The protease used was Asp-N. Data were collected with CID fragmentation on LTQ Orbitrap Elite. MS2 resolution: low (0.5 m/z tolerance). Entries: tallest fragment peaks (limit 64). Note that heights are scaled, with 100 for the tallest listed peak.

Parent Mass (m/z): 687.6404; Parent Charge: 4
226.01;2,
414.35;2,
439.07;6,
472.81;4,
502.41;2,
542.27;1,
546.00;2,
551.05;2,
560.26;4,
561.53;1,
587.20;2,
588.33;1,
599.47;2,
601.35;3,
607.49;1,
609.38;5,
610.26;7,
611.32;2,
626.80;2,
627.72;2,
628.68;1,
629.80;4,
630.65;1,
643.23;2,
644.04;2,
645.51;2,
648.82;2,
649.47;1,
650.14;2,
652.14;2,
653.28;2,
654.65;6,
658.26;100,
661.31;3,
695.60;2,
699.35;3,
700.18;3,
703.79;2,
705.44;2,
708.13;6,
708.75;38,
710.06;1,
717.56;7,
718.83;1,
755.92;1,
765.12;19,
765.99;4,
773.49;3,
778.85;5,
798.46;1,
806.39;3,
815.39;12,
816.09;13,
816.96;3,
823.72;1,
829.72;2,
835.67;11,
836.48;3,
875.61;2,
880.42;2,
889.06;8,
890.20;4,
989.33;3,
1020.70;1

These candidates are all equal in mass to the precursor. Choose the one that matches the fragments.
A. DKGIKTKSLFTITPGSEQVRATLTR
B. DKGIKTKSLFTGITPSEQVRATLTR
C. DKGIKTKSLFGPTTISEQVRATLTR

It is A, DKGIKTKSLFTITPGSEQVRATLTR. Compare the matched b and y ions: 21 for A, 18 for B and 15 for C.

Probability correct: 0.99
Peak identities: 414.35 (b4), 609.38 (y11^2+), 658.26 (y12^2+), 708.75 (y13^2+), 765.12 (y14^2+), 815.39 (y15^2+), 835.67 (y23^3+), 889.06 (y16^2+), 989.33 (y18^2+)